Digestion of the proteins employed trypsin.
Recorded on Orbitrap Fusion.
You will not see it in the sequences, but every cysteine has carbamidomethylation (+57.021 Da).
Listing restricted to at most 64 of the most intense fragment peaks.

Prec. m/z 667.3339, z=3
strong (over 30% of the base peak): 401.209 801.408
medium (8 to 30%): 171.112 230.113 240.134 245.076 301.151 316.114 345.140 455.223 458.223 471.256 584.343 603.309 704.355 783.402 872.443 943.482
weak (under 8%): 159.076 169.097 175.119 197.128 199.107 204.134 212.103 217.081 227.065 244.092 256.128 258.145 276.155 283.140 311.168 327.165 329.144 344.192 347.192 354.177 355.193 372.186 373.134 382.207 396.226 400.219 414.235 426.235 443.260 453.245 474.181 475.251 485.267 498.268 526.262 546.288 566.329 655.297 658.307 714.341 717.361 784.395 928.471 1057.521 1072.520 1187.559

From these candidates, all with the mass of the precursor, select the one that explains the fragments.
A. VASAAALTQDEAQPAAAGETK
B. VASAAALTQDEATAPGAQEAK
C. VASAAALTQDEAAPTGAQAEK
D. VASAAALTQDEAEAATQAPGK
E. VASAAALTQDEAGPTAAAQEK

Answer: C

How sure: 0.99
Fragment ions: 159.08 internal-AS, 169.10 internal-AP, 171.11 b2, 199.11 internal-PT, 212.10 internal-TQ-H2O, 217.08 internal-DE-CO, 227.07 internal-DE-H2O, 230.11 internal-TQ, 240.13 b3-H2O, 244.09 internal-QD, 245.08 internal-DE, 256.13 internal-PTG, 258.15 b3, 276.16 y2, 301.15 internal-ASAA, 311.17 b4-H2O, 316.11 internal-DEA, 327.17 internal-APTG, 329.14 internal-QAE, 345.14 internal-TQD, 347.19 y3, 373.13 internal-QDE, 382.21 b5-H2O, 400.22 b5, 401.21 y8 2+, 414.24 internal-ALTQ, 443.26 a6, 453.25 b6-H2O, 455.22 internal-PTGAQ, 458.22 y4-NH3, 471.26 b6, 474.18 internal-TQDE, 475.25 y4, 526.26 internal-PTGAQA, 546.29 y5, 566.33 b7-H2O, 584.34 b7, 603.31 y6, 658.31 y13 2+, 704.36 y7, 783.40 y8-H2O, 801.41 y8, 872.44 y9, 928.47 b10, 943.48 y10, 1057.52 b11, 1072.52 y11, 1187.56 y12